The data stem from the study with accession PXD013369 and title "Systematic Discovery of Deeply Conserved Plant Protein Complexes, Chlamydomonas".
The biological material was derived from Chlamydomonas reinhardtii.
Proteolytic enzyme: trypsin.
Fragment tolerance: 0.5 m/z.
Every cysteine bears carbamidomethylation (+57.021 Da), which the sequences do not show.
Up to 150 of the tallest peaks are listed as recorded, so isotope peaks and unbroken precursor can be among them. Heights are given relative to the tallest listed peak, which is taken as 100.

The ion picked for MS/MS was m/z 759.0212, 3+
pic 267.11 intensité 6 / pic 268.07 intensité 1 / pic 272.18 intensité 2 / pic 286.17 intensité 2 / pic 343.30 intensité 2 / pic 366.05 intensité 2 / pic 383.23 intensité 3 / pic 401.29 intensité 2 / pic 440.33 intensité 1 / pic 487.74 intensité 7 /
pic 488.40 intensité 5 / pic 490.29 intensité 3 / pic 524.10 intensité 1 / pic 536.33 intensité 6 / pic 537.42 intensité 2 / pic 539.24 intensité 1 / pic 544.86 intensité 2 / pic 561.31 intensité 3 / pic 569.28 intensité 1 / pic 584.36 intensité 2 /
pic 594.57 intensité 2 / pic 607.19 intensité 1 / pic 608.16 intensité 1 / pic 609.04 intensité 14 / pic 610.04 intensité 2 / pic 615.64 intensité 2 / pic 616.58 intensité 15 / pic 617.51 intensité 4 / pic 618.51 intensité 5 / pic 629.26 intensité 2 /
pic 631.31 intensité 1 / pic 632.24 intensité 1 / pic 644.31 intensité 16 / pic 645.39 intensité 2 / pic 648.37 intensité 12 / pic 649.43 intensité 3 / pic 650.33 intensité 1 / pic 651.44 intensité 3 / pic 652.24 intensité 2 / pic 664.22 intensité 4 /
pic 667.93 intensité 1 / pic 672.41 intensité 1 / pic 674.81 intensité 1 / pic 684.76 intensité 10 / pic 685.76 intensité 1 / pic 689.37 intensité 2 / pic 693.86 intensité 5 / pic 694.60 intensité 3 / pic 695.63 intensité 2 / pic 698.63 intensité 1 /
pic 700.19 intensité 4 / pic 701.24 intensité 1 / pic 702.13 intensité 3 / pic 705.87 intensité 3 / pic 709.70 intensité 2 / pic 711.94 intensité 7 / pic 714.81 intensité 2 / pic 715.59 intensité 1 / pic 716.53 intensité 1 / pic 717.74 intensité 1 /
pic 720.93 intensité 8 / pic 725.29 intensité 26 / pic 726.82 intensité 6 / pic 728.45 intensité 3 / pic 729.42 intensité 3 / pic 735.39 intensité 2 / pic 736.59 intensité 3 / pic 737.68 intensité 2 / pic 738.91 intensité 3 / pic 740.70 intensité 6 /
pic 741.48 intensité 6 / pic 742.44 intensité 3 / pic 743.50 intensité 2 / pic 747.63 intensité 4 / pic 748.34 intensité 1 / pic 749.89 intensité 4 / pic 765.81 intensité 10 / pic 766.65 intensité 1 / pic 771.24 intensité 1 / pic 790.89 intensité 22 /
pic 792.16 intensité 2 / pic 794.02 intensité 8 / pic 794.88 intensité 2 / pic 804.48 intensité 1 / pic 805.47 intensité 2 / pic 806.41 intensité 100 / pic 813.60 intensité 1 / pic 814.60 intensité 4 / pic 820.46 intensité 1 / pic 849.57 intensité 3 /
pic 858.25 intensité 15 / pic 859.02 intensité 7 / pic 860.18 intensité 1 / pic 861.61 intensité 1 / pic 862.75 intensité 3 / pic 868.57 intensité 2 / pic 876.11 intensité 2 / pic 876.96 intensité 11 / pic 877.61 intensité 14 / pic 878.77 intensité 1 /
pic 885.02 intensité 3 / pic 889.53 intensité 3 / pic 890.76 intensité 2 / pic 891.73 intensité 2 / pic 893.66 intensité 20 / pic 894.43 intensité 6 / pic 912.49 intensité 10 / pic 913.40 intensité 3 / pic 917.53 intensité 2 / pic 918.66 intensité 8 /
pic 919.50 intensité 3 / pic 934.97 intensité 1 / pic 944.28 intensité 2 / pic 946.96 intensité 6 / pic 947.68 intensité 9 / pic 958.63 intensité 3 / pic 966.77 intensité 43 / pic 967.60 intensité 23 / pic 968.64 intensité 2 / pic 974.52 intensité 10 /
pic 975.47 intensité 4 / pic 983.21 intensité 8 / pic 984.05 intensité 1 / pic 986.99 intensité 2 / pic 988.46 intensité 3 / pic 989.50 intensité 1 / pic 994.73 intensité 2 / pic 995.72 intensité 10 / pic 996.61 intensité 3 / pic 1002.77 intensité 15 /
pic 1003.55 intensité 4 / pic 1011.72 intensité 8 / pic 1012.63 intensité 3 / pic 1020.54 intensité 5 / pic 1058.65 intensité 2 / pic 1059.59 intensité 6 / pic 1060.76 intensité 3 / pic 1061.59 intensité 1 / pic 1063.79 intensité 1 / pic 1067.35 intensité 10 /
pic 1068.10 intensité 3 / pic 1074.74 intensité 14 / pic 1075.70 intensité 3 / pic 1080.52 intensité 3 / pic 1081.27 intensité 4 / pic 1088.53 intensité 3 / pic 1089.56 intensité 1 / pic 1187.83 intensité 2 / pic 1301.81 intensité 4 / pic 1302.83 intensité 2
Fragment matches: 648.37 is y_5, 877.61 is y_7 +ND, 974.52 is y_8 +P, 1088.53 is y_9 +N, 609.04 is y_10++ +K, 644.31 is y_11++ +A, 693.86 is y_12++ +V, 794.02 is y_14++ +AE, 858.25 is y_15++ +Q, 893.66 is y_16++ +A, 966.77 is y_17++ +F, 1002.77 is y_18++ +A, 1067.35 is y_19++ +E, 490.29 is b_5, 561.31 is b_6 +A, 889.53 is b_9 +QAE, 988.46 is b_10 +V, 1059.59 is b_11 +A, 1301.81 is b_13 +KN, 651.44 is b_13++, 814.60 is b_16++ +PND, 918.66 is b_18-H2O++, 649.43 is y_5 isotope, 878.77 is y_7 isotope, 975.47 is y_8 isotope, 989.50 is b_10 isotope, 1060.76 is b_11 isotope, 1089.56 is y_9 isotope, 1302.83 is b_13 isotope
Proposed peptides:
- AAEAFAQAEVAKNPNDPEM(+15.99)QK - 99%
Modified residues: oxidation on M19
Calculated monoisotopic mass: 2274.0587 Da
Precursor error: -7.4 ppm
Backbone bonds with an ion: 13 of 20
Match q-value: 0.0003
Protein match: Peptidase M11 gametolysin domain-containing protein (CHLRE_09g393700v5, A8IZV1)
Location: 327-347
Protein's organism: Chlamydomonas reinhardtii
Neutral mass: 2274.042 Da
Order not fixed by the main ion series: A8-E9, N15-D16, P17-K21